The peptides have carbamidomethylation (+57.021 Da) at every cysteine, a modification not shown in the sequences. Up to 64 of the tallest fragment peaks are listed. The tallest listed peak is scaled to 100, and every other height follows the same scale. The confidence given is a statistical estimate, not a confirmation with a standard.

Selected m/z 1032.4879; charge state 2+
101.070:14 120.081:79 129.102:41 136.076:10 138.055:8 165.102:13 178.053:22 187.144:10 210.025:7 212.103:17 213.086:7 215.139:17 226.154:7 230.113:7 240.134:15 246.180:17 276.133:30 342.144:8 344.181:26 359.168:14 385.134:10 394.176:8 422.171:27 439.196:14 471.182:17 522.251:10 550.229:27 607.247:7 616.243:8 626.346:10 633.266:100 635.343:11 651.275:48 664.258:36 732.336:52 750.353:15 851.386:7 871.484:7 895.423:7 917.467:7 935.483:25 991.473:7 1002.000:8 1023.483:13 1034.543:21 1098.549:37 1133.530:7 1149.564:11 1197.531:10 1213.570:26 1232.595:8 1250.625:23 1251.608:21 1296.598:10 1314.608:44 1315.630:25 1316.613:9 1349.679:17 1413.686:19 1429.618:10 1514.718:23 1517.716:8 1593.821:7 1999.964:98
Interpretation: (pyro)-QYFQTVTDYGKDLM(ox)EKV (confidence 99%)
Modified residues: cyclisation to pyroglutamate on the N-terminus and oxidation on M14 | Calculated monoisotopic mass: 2062.9558 Da | Precursor mass error: +2.7 ppm | Matched intensity: 60% | Backbone bonds with an ion: 12 of 16 | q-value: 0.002 | Taxon: Homo sapiens
What each peak is: 101.070 (immonium Q), 120.081 (immonium F), 136.076 (immonium Y), 212.103 (int QT-H2O), 230.113 (int QT), 246.180 (y2+), 276.133 (int FQ), 394.176 (a3+), 422.171 (b3+), 439.196 (int YFQ), 522.251 (y4+), 550.229 (b4+), 633.266 (b5-H2O+), 635.343 (y5+), 651.275 (b5+), 732.336 (b6-H2O+), 750.353 (b6+), 851.386 (b7+), 871.484 (y8-CH4SO+), 895.423 (y15++), 917.467 (y8-H2O+), 935.483 (y8+), 1023.483 (parent-H2O++), 1034.543 (y9-CH4SO+), 1098.549 (y9+), 1213.570 (y10+), 1250.625 (y11-CH4SO+), 1296.598 (b11-H2O+), 1314.608 (b11+), 1413.686 (y12+), 1429.618 (b12+), 1514.718 (y13+)

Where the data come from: Sample origin: Homo sapiens. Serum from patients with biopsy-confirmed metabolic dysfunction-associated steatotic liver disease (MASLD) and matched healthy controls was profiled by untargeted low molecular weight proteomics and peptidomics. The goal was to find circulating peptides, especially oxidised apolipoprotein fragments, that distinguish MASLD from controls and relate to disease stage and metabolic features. Note that the peptides were measured with no protease digestion. Acquired on Q Exactive.